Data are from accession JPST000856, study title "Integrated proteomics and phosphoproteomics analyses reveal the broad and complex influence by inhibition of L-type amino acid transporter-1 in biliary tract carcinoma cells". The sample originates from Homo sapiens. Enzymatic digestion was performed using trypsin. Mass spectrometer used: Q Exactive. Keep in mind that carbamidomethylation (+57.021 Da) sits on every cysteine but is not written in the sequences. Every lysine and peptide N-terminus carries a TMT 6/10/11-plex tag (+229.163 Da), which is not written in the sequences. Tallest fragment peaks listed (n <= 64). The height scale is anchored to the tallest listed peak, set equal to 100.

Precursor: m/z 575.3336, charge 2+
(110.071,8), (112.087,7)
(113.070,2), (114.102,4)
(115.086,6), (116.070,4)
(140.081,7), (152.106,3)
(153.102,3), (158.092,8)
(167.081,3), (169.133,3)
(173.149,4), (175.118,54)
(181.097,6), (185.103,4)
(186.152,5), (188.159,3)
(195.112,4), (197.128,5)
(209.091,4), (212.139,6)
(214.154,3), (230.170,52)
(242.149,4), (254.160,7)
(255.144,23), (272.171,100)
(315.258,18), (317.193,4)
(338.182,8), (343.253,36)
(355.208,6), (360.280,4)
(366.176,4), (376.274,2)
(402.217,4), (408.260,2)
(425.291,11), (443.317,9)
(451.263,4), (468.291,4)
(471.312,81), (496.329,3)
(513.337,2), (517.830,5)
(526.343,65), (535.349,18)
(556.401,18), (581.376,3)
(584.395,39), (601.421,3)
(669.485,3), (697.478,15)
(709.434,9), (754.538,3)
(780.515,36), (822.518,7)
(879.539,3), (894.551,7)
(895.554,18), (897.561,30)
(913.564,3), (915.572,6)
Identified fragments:
112.087 imm R-NH3
158.092 y1-NH3+
175.118 y1+
214.154 int(QI-CO)
230.170 cleaved tag
242.149 int(QI)
254.160 y2-H2O+
255.144 y2-NH3+
272.171 y2+
315.258 a1+
343.253 b1+
355.208 y3-H3PO4+
443.317 a2+
468.291 y4-H3PO4+
471.312 b2+
526.343 precursor-H3PO4++
556.401 a3+
581.376 y5-H3PO4+
584.395 b3+
669.485 a4+
697.478 b4+
709.434 y6-H3PO4+
780.515 b5-H3PO4+
Top candidate: LQILT(+79.97)PR
Confidence: 0.99
Mods: phosphorylation on T5
Theoretical neutral mass: 1148.6522 Da
Mass error: +0.4 ppm
Explained intensity: 72%
Neutral mass: 1148.653 Da
Order taken from the database: none